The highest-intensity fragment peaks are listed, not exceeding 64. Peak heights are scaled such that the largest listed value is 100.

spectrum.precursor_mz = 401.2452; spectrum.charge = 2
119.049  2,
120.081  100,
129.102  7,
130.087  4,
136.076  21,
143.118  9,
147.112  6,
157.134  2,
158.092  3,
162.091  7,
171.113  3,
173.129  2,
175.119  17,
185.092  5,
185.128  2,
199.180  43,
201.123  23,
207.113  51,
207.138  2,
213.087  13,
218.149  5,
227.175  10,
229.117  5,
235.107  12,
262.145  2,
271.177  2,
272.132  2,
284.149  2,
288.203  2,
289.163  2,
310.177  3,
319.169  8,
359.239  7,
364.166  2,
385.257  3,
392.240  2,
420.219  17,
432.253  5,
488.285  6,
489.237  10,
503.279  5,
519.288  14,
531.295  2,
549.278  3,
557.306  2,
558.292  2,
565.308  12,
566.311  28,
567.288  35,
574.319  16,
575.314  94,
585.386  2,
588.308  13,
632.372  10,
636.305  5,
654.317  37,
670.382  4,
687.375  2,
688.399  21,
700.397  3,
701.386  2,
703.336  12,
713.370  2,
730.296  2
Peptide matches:
* LLSEAIR: likely
* ILSEAIR: long shot
These differ only by I and L, which have the same mass.
Precursor neutral mass: 800.476 Da
Fragment matches (top candidate):
y1	175.119
y2	288.203
y3	359.239
y4	488.285
y5	575.314
y6	688.399
b2	227.175
y1-NH3	158.092
y2-NH3	271.177
y5-H2O	557.306
y5-NH3	558.292
y6-H2O	670.382
a2	199.180
precursor-H2O++	392.240

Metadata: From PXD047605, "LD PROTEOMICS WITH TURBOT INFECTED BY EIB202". Organism(s): Scophthalmus maximus. The sample: material: liver lipid droplets; time: 48 hours post-injection; treatment: PBS injection (control). The proteins were cleaved with trypsin. Recorded with HCD fragmentation (instrument: Q Exactive HF).